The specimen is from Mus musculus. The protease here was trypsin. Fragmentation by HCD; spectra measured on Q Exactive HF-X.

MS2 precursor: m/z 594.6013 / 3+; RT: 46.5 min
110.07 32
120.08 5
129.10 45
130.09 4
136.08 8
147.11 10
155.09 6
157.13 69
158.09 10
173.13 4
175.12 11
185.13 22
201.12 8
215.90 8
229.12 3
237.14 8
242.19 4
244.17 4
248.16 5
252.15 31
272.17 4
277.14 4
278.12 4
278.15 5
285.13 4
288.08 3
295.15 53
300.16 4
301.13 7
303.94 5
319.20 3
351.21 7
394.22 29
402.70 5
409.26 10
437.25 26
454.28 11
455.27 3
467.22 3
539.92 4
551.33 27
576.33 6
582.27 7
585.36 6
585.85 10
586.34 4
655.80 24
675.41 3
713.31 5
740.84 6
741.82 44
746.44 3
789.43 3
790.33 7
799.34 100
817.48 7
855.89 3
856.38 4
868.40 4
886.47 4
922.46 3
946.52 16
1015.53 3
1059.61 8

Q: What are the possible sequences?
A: {"ALDGDFTEENRAQC[Carbamidomethyl]R": 0.99}

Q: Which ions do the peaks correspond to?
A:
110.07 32 ?
120.08 5 Imm-F
129.10 45 ?
130.09 4 ?
136.08 8 ?
147.11 10 ?
155.09 6 ?
157.13 69 a(2)
158.09 10 y(1)-NH3
173.13 4 ?
175.12 11 y(1)
185.13 22 b(2)
201.12 8 int(LD-CO)
215.90 8 ?
229.12 3 int(LD)
237.14 8 ?
242.19 4 ?
244.17 4 ?
248.16 5 ?
252.15 31 ?
272.17 4 ?
277.14 4 ?
278.12 4 ?
278.15 5 ?
285.13 4 ?
288.08 3 int(DGD)
295.15 53 ?
300.16 4 b(3)
301.13 7 ?
303.94 5 ?
319.20 3 ?
351.21 7 ?
394.22 29 ?
402.70 5 y(6)(2+)
409.26 10 ?
437.25 26 ?
454.28 11 ?
455.27 3 ?
467.22 3 y(7)(2+)
539.92 4 ?
551.33 27 ?
576.33 6 ?
582.27 7 y(9)(2+)
585.36 6 ?
585.85 10 ?
586.34 4 ?
655.80 24 y(10)(2+)
675.41 3 ?
713.31 5 y(11)(2+)
740.84 6 ?
741.82 44 y(12)(2+)
746.44 3 ?
789.43 3 ?
790.33 7 y(13)-H2O(2+)
799.34 100 y(13)(2+)
817.48 7 ?
855.89 3 y(14)(2+)
856.38 4 ?
868.40 4 ?
886.47 4 ?
922.46 3 ?
946.52 16 ?
1015.53 3 ?
1059.61 8 ?
Probably mixed in: KLEAAATALATK, 2+, precursor 594.35. Ions: y(1) 147.11, b(2) 242.19, y(2) 248.16, y(3) 319.20, y(7) 675.41, y(8) 746.44, y(9) 817.48, y(10) 946.52, y(11) 1059.61